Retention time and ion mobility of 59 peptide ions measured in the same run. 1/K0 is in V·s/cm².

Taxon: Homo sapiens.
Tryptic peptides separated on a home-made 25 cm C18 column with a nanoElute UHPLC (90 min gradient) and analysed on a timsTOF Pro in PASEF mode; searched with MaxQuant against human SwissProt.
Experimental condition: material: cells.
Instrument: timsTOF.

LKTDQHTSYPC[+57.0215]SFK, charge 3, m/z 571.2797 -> 1/K0 0.852, RT 16.2 min
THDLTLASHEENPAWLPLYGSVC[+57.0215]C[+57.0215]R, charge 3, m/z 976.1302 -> 1/K0 1.042, RT 64.1 min
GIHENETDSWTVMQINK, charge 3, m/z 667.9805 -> 1/K0 0.857, RT 45.2 min
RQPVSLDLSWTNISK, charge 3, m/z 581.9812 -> 1/K0 0.805, RT 59.1 min
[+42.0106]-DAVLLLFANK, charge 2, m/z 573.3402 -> 1/K0 0.883, RT 70.6 min
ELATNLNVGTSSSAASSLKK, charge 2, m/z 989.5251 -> 1/K0 1.257, RT 33.4 min
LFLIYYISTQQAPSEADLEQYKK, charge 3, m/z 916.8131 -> 1/K0 1.022, RT 78.2 min
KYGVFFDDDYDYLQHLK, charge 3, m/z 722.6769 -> 1/K0 0.958, RT 65.3 min
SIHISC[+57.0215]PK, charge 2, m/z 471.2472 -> 1/K0 0.851, RT 13.2 min
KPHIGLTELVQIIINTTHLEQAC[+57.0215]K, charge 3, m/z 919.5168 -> 1/K0 1.137, RT 86.6 min
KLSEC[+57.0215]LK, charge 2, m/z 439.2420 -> 1/K0 0.807, RT 8.9 min
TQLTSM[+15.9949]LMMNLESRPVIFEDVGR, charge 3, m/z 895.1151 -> 1/K0 0.999, RT 79.9 min
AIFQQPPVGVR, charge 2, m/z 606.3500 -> 1/K0 0.915, RT 43.6 min
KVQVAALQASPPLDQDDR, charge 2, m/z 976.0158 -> 1/K0 1.158, RT 37.9 min
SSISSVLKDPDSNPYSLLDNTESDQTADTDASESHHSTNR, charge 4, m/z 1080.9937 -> 1/K0 1.068, RT 53.9 min
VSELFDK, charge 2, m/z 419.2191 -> 1/K0 0.770, RT 25.9 min
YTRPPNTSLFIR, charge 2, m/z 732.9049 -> 1/K0 1.043, RT 38.8 min
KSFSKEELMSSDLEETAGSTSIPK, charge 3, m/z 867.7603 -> 1/K0 1.018, RT 42.8 min
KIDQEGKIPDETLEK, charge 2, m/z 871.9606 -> 1/K0 1.091, RT 20.9 min
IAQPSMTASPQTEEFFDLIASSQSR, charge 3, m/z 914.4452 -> 1/K0 1.044, RT 82.9 min
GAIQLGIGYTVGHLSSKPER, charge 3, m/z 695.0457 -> 1/K0 0.982, RT 49.5 min
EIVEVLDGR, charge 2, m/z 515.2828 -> 1/K0 0.839, RT 40.5 min
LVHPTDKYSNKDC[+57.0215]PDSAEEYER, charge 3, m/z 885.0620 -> 1/K0 0.982, RT 16.2 min
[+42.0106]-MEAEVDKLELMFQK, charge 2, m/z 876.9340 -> 1/K0 1.158, RT 85.9 min
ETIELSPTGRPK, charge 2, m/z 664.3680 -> 1/K0 0.992, RT 22.7 min
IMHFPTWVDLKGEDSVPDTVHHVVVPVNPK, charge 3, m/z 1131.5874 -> 1/K0 1.206, RT 65.4 min
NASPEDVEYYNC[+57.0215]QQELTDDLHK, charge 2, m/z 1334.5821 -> 1/K0 1.297, RT 45.7 min
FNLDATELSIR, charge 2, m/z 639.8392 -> 1/K0 0.955, RT 60.5 min
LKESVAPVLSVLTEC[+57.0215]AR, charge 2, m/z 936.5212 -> 1/K0 1.165, RT 66.2 min
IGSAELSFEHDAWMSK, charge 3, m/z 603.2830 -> 1/K0 0.835, RT 27.3 min
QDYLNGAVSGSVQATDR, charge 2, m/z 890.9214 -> 1/K0 1.101, RT 34.2 min
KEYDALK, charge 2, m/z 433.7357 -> 1/K0 0.817, RT 8.8 min
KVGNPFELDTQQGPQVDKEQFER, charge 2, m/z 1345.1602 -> 1/K0 1.345, RT 44.7 min
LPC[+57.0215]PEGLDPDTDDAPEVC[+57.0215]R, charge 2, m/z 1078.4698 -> 1/K0 1.197, RT 47.8 min
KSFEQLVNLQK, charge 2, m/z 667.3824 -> 1/K0 1.002, RT 39.7 min
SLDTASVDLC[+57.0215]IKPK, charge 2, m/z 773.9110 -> 1/K0 1.135, RT 41.3 min
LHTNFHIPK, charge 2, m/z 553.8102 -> 1/K0 0.907, RT 22.6 min
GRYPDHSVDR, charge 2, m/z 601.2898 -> 1/K0 0.909, RT 7.3 min
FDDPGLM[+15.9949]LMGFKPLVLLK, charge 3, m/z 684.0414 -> 1/K0 1.014, RT 85.8 min
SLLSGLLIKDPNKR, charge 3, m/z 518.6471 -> 1/K0 0.839, RT 50.7 min
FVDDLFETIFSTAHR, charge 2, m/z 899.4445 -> 1/K0 1.182, RT 84.6 min
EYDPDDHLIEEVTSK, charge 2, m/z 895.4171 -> 1/K0 1.114, RT 47.1 min
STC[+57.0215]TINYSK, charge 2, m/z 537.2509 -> 1/K0 0.870, RT 11.9 min
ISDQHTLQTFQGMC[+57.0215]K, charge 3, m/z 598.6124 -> 1/K0 0.835, RT 33.1 min
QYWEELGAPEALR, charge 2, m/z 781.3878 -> 1/K0 1.039, RT 59.9 min
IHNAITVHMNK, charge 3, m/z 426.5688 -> 1/K0 0.779, RT 13.3 min
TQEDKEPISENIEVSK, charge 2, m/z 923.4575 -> 1/K0 1.112, RT 24.8 min
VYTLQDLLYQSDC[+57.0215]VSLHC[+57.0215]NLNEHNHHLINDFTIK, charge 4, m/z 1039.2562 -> 1/K0 1.129, RT 73.1 min
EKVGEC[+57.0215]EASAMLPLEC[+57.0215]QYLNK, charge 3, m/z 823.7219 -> 1/K0 0.962, RT 57.3 min
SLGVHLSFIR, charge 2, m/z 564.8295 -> 1/K0 0.922, RT 52.4 min
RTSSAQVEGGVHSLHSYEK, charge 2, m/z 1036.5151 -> 1/K0 1.198, RT 12.6 min
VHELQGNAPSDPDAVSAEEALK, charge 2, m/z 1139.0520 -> 1/K0 1.311, RT 35.8 min
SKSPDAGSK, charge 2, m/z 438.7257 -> 1/K0 0.790, RT 9.4 min
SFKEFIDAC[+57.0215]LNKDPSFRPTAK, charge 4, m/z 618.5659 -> 1/K0 0.896, RT 53.2 min
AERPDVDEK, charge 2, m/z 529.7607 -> 1/K0 0.883, RT 7.3 min
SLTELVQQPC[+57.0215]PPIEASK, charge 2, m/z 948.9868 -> 1/K0 1.147, RT 53.2 min
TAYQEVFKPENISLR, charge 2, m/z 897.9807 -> 1/K0 1.157, RT 50.8 min
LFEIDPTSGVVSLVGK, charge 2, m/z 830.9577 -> 1/K0 1.088, RT 79.7 min
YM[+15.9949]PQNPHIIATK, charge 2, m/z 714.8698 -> 1/K0 0.994, RT 20.1 min